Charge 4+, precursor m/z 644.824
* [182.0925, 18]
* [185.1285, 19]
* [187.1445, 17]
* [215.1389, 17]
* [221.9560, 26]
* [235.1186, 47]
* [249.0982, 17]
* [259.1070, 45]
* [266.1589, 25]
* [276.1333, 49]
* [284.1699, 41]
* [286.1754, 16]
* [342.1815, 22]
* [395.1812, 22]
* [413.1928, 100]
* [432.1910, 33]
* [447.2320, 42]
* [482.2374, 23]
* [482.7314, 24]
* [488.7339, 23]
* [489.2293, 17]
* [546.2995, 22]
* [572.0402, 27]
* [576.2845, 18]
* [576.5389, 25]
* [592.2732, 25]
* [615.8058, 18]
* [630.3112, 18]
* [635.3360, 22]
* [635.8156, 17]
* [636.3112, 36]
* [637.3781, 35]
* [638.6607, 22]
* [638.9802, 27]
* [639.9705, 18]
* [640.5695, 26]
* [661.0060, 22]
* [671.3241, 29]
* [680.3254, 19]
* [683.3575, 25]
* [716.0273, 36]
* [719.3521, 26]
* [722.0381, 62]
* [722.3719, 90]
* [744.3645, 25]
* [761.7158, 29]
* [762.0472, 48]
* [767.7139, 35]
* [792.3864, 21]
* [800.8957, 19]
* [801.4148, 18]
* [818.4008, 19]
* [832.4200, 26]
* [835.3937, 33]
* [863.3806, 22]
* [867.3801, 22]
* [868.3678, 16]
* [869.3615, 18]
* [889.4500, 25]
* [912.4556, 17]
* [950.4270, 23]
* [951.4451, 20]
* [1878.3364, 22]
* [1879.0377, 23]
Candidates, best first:
  FQHPSHELLKENGFTQHVYHK (confidence 0.99)
Mods: none
Chemical formula: C118H170N34O32
Calculated mass: 2575.2720 Da
Matched intensity: 47%
Bonds covered: 12 of 20
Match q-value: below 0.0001
Fragment assignments:
* 259.1070 = b2-NH3
* 266.1589 = y2-H2O
* 276.1333 = b2
* 284.1699 = y2
* 342.1815 = y5++
* 395.1812 = b3-H2O
* 413.1928 = b3
* 432.1910 = b7++
* 447.2320 = y3
* 488.7339 = b8++
* 546.2995 = y4
* 615.8058 = y10++
* 640.5695 = prec-NH3++++
* 671.3241 = y11-H2O++
* 680.3254 = y11++
* 683.3575 = y5
* 722.0381 = y18+++
* 722.3719 = y18+++ M+1
* 744.3645 = y12++
* 767.7139 = y19+++
* 792.3864 = y13-NH3++
* 800.8957 = y13++
* 863.3806 = b7
* 912.4556 = y7

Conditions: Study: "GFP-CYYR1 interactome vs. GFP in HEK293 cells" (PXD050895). The sample originates from Homo sapiens. Experimental condition: strain: HEK293; material: cell lysate; extract: GFP-Trap affinity pull-down. Proteins were digested with trypsin. Fragmentation: HCD; instrument: Q Exactive HF-X.